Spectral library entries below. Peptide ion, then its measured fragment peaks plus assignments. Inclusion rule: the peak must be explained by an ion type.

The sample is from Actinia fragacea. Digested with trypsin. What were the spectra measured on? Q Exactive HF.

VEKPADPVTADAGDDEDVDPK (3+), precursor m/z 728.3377
102.055 4 imm E
129.102 59 y1-H2O
130.086 5 y1-NH3
145.097 9 TA-CO internal
147.112 10 y1
159.076 5 AD-CO internal
169.133 9 PV-CO internal
173.092 16 TA internal
187.071 12 AD internal
197.128 8 PV internal
201.123 23 a2
226.154 12 y2-H2O
229.118 18 b2
240.133 8 EK-H2O internal
244.092 4 DAG internal
244.165 100 y2
245.077 4 DE internal
258.108 3 ADA internal
258.144 6 EK internal
280.164 6 PVT-H2O internal
284.123 14 PAD internal
288.081 3 GDD internal
288.118 19 TAD internal
298.175 8 PVT internal
357.210 4 b3
359.155 3 TADA internal
359.191 16 y3
369.193 21 b7^2
412.217 6 KPAD internal
418.727 9 b8^2
458.260 11 y4
460.247 9 b9-H2O^2
469.250 10 b9^2
480.245 9 PADPV internal
484.238 8 PVTAD internal
495.766 4 b10-H2O^2
555.274 3 y5-H2O
562.283 3 b11^2
573.286 7 y5
622.318 10 b6-H2O
640.328 29 b6
702.327 11 y6
709.382 3 a7
719.371 3 b7-H2O
737.380 12 b7
817.353 14 y7
836.448 26 b8
919.482 4 b9-H2O
932.380 8 y8
937.491 4 b9
989.402 49 y9
1060.439 20 y10
1123.555 6 b11
1175.463 17 y11
1246.501 8 y12
1347.559 10 y13
Assignment confidence: 0.99

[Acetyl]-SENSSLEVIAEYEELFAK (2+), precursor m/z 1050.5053
102.055 10 a1
120.080 10 imm F
129.102 13 y1-H2O
130.050 13 b1
130.086 6 y1-NH3
136.075 8 imm Y
147.112 20 y1
200.139 6 y2-H2O
201.123 9 y2-NH3
202.082 13 NS internal
218.149 28 y2
226.081 15 EN-H2O internal
241.081 41 b2-H2O
243.133 11 LE internal
244.092 30 EN internal
259.092 25 b2
293.112 11 EY internal
313.113 9 ENS-H2O internal
331.123 5 ENS internal
342.201 8 LEV internal
345.138 9 a3
355.123 17 b3-H2O
365.217 51 y3
372.174 6 EEL internal
373.134 55 b3
417.196 7 SSLE internal
422.154 16 EYE internal
429.234 6 SLEV internal
432.172 9 a4
442.155 50 b4-H2O
460.165 76 b4
478.300 33 y4
529.187 91 b5-H2O
535.238 8 YEEL internal
547.198 18 b5
551.197 5 EYEE internal
607.342 28 y5
642.270 80 b6-H2O
660.280 26 b6
736.384 19 y6
771.314 14 b7-H2O
772.297 16 b7-NH3
789.322 56 b7
871.371 5 b8-NH3
888.388 22 b8
899.447 40 y7
1001.473 8 b9
1028.488 39 y8
1072.508 5 b10
1099.527 100 y9
1212.612 79 y10
1311.680 44 y11
1422.706 5 y12-H2O
1423.711 7 y12-H2O 13C
1440.720 51 y12
1553.810 15 y13
1554.801 16 y13 13C
1640.845 12 y14
Assignment confidence: 0.99

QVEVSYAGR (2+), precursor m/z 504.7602
101.071 24 a1
102.055 24 imm E
112.087 9 imm R-NH3
136.075 23 imm Y
158.092 29 y1-NH3
175.118 93 y1
200.139 40 a2
210.123 18 b2-H2O
211.107 22 b2-NH3
228.134 17 b2
232.140 9 y2
286.150 7 y3-NH3
303.177 18 y3
339.165 15 b3-H2O
340.148 18 b3-NH3
357.176 6 b3
466.239 24 y4
495.752 52 prec-H2O^2
553.271 100 y5
652.342 39 y6
763.370 12 y7-H2O
781.381 95 y7
880.450 9 y8
Assignment confidence: 0.99

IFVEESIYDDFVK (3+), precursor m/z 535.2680
102.055 12 imm E
120.081 74 imm F
129.102 19 y1-H2O
130.086 14 y1-NH3
136.075 100 imm Y
147.112 36 y1
197.128 5 y3^2
233.164 28 a2
246.180 20 y2
261.159 29 b2
328.112 13 EES-H2O internal
346.123 5 EES internal
358.159 12 VEE internal
360.226 8 b3
376.185 12 FVE internal
378.128 16 DDF internal
393.248 15 y3
393.686 10 y6^2
394.123 34 YDD internal
461.274 6 a4
477.194 7 DDFV internal
489.269 8 b4
505.228 8 FVEE internal
508.275 23 y4
541.190 16 YDDF internal
623.301 53 y5
687.331 10 b6-H2O
786.363 95 y6
899.443 6 y7
Assignment confidence: 0.99